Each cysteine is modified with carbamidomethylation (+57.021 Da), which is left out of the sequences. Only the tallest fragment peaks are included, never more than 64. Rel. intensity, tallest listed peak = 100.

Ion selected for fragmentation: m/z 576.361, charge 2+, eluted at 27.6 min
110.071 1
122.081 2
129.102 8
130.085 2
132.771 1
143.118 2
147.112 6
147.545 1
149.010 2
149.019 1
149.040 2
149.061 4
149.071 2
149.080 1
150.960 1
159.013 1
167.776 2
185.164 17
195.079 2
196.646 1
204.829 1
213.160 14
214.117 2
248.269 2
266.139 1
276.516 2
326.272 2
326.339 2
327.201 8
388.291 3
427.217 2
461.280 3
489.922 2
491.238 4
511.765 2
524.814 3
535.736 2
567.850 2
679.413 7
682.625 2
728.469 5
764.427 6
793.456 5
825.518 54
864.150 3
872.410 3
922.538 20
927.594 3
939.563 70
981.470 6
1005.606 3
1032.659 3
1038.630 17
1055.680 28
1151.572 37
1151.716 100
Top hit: IVNPPKDLKK
Confidence in the match: 99%
Modified residues: none; Calculated mass: 1150.7074 Da; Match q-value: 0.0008; Species: Homo sapiens; Measured neutral mass: 1150.707 Da
Annotated peaks: y1 at 147.112, y3 at 388.291, y6 at 728.469, y7 at 825.518, y8 at 939.563, y9 at 1038.630, b2 at 213.160, b3 at 327.201, b7 at 764.427, b9 at 1005.606, y1-H2O at 129.102, y1-NH3 at 130.085, y8-NH3 at 922.538, y8-H2O^2+ at 461.280, a2 at 185.164, p-NH3^2+ at 567.850, p at 1151.716, int. VN at 214.117, int. PPKDLK at 679.413

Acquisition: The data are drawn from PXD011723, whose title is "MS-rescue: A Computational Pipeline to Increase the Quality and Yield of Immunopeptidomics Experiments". The sample analysed here came from Homo sapiens. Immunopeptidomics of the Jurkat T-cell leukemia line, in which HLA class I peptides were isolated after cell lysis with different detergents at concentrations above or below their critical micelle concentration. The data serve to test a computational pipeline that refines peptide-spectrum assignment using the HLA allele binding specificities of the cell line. Recorded for this sample: strain: Jurkat; material: cells; health: T-cell acute lymphoblastic leukemia; treatment: lysis with sodium deoxycholate; dose: 0.25% (w/v); extract: HLA class I immunoprecipitation (W6/32); fraction: pooled odd fractions. Data were acquired on peptides that had not been treated with a protease. Instrument for these spectra: Orbitrap Fusion Lumos.